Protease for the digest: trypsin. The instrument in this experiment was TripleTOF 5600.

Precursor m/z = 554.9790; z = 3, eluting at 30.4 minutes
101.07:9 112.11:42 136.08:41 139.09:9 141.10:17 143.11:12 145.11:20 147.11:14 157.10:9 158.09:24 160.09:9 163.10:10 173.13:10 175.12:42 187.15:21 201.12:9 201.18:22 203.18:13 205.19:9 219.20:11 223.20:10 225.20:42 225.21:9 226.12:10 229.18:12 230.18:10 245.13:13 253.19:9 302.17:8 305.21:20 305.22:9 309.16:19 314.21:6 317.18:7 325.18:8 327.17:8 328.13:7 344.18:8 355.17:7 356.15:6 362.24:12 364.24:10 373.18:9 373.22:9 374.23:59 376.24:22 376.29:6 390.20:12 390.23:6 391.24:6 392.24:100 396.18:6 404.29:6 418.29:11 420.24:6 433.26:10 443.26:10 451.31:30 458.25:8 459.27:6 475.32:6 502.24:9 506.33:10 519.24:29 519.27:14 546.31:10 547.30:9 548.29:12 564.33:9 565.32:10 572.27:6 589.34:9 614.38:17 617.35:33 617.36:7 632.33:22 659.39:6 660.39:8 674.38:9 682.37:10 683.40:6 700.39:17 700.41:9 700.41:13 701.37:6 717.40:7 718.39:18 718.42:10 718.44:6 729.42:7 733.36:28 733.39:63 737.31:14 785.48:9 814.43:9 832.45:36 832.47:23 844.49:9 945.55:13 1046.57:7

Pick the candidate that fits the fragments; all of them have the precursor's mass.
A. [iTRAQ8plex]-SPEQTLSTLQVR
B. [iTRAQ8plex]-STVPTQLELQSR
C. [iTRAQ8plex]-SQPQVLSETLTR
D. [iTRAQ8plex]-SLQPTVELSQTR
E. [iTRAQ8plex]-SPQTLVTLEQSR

Option E: [iTRAQ8plex]-SPQTLVTLEQSR. In terms of matched b and y ions, the counts are 3 for A, 5 for B, 5 for C, 4 for D and 11 for E.

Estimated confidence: secure, 99%
Interpreted peaks: Q immonium 101.07, y1-17 158.09, y1 175.12, y2-17 245.13, internal PQT-18 309.16, internal TLV 314.21, internal PQT 327.17, y3-17 373.18, y3 390.20, b1 392.24, y4 519.24, b3 617.36, y5 632.33, b4-18 700.39, b4-17 701.37, b4 718.42, y6 733.39, y7-18 814.43, y7 832.45, y8 945.55, y9 1046.57